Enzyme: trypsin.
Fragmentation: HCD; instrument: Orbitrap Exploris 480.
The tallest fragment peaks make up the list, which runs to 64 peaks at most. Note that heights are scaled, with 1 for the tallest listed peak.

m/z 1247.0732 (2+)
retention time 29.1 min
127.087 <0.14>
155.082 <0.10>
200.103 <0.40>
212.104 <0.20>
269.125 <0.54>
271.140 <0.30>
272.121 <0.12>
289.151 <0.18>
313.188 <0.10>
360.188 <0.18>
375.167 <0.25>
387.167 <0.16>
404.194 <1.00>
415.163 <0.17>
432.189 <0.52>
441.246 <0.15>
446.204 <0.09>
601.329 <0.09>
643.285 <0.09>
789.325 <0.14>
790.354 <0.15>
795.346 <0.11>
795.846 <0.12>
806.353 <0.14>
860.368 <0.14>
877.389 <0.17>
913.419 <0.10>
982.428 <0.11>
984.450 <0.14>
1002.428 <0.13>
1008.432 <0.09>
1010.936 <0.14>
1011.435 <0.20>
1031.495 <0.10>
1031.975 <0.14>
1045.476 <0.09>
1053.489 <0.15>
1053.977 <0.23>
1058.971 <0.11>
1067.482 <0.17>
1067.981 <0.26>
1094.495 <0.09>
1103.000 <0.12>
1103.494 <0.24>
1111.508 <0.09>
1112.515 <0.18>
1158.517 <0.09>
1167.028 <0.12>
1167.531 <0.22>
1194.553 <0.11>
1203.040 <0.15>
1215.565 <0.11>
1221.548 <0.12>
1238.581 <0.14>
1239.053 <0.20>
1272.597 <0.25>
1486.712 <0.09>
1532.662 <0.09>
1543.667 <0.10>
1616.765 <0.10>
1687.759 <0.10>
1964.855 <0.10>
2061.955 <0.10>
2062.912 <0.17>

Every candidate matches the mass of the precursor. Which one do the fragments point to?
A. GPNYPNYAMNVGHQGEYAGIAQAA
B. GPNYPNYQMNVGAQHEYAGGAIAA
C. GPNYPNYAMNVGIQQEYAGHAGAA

Candidate A.

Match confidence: almost certain
Annotation: 127.087 (a2); 155.082 (b2); 200.103 (internal-AQ); 212.104 (internal-PN); 269.125 (b3); 271.140 (y3-H2O); 272.121 (y3-NH3); 289.151 (y3); 313.188 (internal-IAQ); 360.188 (y4); 375.167 (internal-PNY); 404.194 (a4); 415.163 (b4-NH3); 432.189 (b4); 446.204 (internal-PNYA); 601.329 (y7); 643.285 (b6); 789.325 (b7-NH3); 806.353 (b7); 860.368 (b8-NH3); 877.389 (b8); 982.428 (b18 2+); 1002.428 (b19-NH3 2+); 1008.432 (b9); 1010.936 (b19 2+); 1011.435 (b19 2+ 13C); 1031.495 (y20 2+); 1058.971 (b20-NH3 2+); 1067.482 (b20 2+); 1067.981 (b20 2+ 13C); 1094.495 (b21-NH3 2+); 1103.000 (b21 2+); 1103.494 (b21 2+ 13C); 1158.517 (b22-NH3 2+); 1167.028 (b22 2+); 1167.531 (b22 2+ 13C); 1215.565 (y12); 1221.548 (b11); 1272.597 (y13); 1543.667 (b14); 1616.765 (y16); 2061.955 (y20)